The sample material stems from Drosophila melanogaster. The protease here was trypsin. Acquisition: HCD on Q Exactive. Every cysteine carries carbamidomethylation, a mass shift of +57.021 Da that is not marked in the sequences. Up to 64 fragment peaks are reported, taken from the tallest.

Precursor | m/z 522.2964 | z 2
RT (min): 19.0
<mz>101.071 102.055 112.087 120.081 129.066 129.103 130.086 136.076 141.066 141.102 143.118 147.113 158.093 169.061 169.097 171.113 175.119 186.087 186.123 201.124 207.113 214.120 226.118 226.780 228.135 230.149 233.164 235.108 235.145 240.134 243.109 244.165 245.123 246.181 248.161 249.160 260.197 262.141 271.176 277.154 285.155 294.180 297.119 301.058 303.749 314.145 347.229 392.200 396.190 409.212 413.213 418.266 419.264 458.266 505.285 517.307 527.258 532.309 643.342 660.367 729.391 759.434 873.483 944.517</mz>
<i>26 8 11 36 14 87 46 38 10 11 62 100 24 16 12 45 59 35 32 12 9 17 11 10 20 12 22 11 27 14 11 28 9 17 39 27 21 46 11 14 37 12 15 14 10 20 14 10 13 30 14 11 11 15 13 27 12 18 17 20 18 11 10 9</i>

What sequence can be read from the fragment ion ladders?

Neutral precursor mass: 1042.578 Da, from m/z 522.2964 at charge 2+.

y-ion series, C-terminus onward, starting at 19.018 (water plus a proton):
y1 147.113: +128.095 = K
y2 248.161: +101.048 = T
y3 347.229: +99.068 = V
y4 418.266: +71.037 = A
y5 532.309: +114.043 = N
y6 660.367: +128.058 = Q
y7 759.434: +99.067 = V
y8 873.483: +114.049 = N
y9 944.517: +71.034 = A
MH+ minus the last y ion: 99.07 = V

b series, reading in from the N-terminus, initial value a proton (1.007):
b2 171.113: +170.106 = a gap, perhaps A + V, or G + L/I
b3 285.155: +114.042 = N

The assignment is VANVQNAVTK, and calculation gives its mass as 1042.577 Da.

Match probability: 99%
What each peak is: 147.113 [y1], 248.161 [y2], 347.229 [y3], 418.266 [y4], 532.309 [y5], 660.367 [y6], 759.434 [y7], 873.483 [y8], 944.517 [y9], 171.113 [b2], 285.155 [b3], 129.103 [y1-H2O], 130.086 [y1-NH3], 230.149 [y2-H2O], 643.342 [y6-NH3], 143.118 [a2], 314.145 [int QNA], 413.213 [int ANVQ], 101.071 [Imm-Q]